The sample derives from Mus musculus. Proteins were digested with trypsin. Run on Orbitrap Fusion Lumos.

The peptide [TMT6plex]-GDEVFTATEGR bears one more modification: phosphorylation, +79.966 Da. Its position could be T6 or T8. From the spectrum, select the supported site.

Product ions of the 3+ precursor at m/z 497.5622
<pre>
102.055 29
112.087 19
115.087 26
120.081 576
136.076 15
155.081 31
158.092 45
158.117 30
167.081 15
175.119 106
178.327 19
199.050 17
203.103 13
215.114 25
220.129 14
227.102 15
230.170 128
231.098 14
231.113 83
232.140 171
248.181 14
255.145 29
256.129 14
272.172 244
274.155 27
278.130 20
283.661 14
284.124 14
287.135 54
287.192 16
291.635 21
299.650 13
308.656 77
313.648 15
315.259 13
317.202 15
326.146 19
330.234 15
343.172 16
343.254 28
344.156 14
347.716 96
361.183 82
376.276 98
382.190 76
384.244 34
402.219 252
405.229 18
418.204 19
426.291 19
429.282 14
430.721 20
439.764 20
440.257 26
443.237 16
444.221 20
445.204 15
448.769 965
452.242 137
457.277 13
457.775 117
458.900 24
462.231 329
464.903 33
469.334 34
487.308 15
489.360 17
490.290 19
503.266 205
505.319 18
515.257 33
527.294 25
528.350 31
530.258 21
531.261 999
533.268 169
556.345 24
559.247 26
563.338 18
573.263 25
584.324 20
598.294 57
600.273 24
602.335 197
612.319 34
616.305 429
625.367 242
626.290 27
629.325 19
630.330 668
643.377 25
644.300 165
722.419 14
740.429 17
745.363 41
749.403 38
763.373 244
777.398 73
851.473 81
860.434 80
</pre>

The modification lies on T6, hence [TMT6plex]-GDEVFT[Phospho]ATEGR. The fragment evidence, y4 at 462.231 and y5 at 533.268, agrees with T6 but not with T8.

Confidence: 99%
Peak annotations: b3 at 531.26; b4 at 630.33; immonium F at 120.08; y6-H3PO4 at 616.31; y4 at 462.23; b2 at 402.22; y7-H3PO4 at 763.37; a3 at 503.27; a4 at 602.34; y2 at 232.14; y5 at 533.27; intact tag at 230.17; y1 at 175.12; y3 at 361.18; b6-H3PO4 at 860.43; y6-H3PO4^2 at 308.66; y7-H3PO4^2 at 382.19; b5 at 777.40; y1-NH3 at 158.09; a5 at 749.40; b4-H2O at 612.32; y5-H2O at 515.26; precursor-H3PO4^3 at 464.90; immonium E at 102.06; y2-NH3 at 215.11; y4-H2O at 444.22; immonium R-NH3 at 112.09; y3-H2O at 343.17; b1 at 287.19; y4-NH3 at 445.20; y3-NH3 at 344.16; int TE at 231.10; int TE-CO at 203.10